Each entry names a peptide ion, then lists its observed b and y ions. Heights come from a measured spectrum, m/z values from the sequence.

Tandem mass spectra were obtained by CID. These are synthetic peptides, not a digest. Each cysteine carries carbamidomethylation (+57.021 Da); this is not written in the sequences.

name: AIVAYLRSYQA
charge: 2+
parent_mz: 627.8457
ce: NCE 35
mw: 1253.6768
185.128[1] <b2>
218.114[6] <y2>
284.197[6] <b3>
355.234[5] <b4>
381.177[3] <y3>
450.732[2] <y7++>
468.209[6] <y4>
486.251[1] <y8++>
518.297[13] <b5>
519.293[20] <b9++>
535.785[12] <y9++>
583.322[100] <b10++>
592.327[7] <y10++>
737.394[13] <y6>
787.482[14] <b7>
874.515[9] <b8>
900.457[13] <y7>
971.495[10] <y8>
1037.578[28] <b9>
1070.563[6] <y9>

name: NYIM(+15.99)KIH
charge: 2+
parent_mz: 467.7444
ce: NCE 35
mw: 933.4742
156.077[24] <y1>
269.161[6] <y2>
278.114[32] <b2>
329.191[11] <y5++>
390.210[2] <b6++>
391.198[29] <b3>
397.256[14] <y3>
410.723[39] <y6++>
538.233[4] <b4>
544.291[54] <y4>
657.375[100] <y5>
666.328[5] <b5>
779.412[32] <b6>
820.439[2] <y6>

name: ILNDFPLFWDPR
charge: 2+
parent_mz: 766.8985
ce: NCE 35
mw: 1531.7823
272.172[44] <y2>
341.218[3] <b3>
387.199[8] <y3>
456.245[6] <b4>
465.745[1] <y7++>
539.279[9] <y8++>
573.278[17] <y4>
603.314[29] <b5>
653.814[15] <y10++>
700.366[5] <b6>
710.356[7] <y11++>
720.346[20] <y5>
813.451[7] <b7>
833.430[4] <y6>
930.483[100] <y7>
960.519[10] <b8>
1077.552[19] <y8>
1146.598[16] <b9>
1192.579[8] <y9>
1261.625[46] <b10>
1306.621[12] <y10>

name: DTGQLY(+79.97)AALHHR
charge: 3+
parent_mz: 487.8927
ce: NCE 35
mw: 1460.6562
217.082[8] <b2>
402.162[3] <b4>
449.237[8] <y3>
474.216[13] <y7++>
515.246[2] <b5>
530.758[29] <y8++>
594.787[4] <y9++>
623.298[100] <y10++>
673.822[1] <y11++>

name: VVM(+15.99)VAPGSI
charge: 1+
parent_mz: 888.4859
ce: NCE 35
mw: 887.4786
346.180[7] <b3>
373.208[18] <y4>
444.245[10] <y5>
445.248[13] <b4>
516.285[100] <b5>
543.314[3] <y6>
613.338[3] <b6>
670.359[6] <b7>
690.349[4] <y7>
757.391[60] <b8>

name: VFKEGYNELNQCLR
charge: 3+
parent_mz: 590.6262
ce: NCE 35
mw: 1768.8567
175.119[3] <y1>
247.144[9] <b2>
288.203[8] <y2>
345.671[12] <y5++>
375.239[3] <b3>
402.213[12] <y6++>
419.708[3] <b7++>
448.234[26] <y3>
466.735[4] <y7++>
484.230[18] <b8++>
504.282[4] <b4>
523.756[5] <y8++>
540.772[39] <b9++>
561.303[4] <b5>
576.292[35] <y4>
597.793[2] <b10++>
605.288[2] <y9++>
633.798[3] <y10++>
661.822[14] <b11++>
690.335[100] <y5>
698.320[5] <y11++>
724.366[8] <b6>
741.838[3] <b12++>
762.367[62] <y12++>
798.380[6] <b13++>
803.419[21] <y6>
835.901[24] <y13++>
838.409[5] <b7>
932.462[6] <y7>
967.452[16] <b8>
1080.536[6] <b9>
1194.579[2] <b10>

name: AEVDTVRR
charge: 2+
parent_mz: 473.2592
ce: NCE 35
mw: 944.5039
175.119[17] <y1>
201.087[15] <b2>
266.172[84] <y4++>
300.155[3] <b3>
323.685[7] <y5++>
331.220[3] <y2>
373.219[100] <y6++>
415.182[4] <b4>
430.288[3] <y3>
437.741[5] <y7++>
516.230[1] <b5>
531.336[9] <y4>
615.298[1] <b6>
646.363[4] <y5>
745.432[2] <y6>
771.400[19] <b7>